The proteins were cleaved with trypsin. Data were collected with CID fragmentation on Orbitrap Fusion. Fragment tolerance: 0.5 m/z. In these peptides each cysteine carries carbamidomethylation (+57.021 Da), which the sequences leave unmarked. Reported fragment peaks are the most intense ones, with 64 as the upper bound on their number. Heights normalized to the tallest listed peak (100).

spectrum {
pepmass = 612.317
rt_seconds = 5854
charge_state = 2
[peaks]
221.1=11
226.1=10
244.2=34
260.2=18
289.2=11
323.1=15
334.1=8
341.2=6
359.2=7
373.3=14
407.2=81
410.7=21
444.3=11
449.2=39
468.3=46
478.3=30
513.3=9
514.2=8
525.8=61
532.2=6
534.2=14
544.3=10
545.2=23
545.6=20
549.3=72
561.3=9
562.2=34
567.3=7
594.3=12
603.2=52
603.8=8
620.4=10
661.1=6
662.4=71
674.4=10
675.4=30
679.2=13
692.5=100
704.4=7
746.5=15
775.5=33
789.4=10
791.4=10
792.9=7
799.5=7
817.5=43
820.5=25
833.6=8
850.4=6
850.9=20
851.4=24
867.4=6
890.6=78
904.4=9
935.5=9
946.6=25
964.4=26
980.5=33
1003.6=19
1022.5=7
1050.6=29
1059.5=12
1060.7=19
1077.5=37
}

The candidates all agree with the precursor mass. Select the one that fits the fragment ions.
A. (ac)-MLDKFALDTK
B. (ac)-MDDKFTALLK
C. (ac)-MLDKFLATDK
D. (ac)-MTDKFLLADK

Option B. Matching b and y ions: 3 for A, 17 for B, 3 for C and 3 for D.

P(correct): 99%
Ions assigned: 260.2: y2, 289.2: b2, 373.3: y3, 410.7: y7++, 444.3: y4, 468.3: y8++, 525.8: y9++, 532.2: b4, 545.2: y5, 603.2: precursor-H2O++, 674.4: y6-H2O, 679.2: b5, 692.5: y6, 820.5: y7, 851.4: b7, 935.5: y8, 964.4: b8, 1050.6: y9, 1059.5: b9-H2O, 1077.5: b9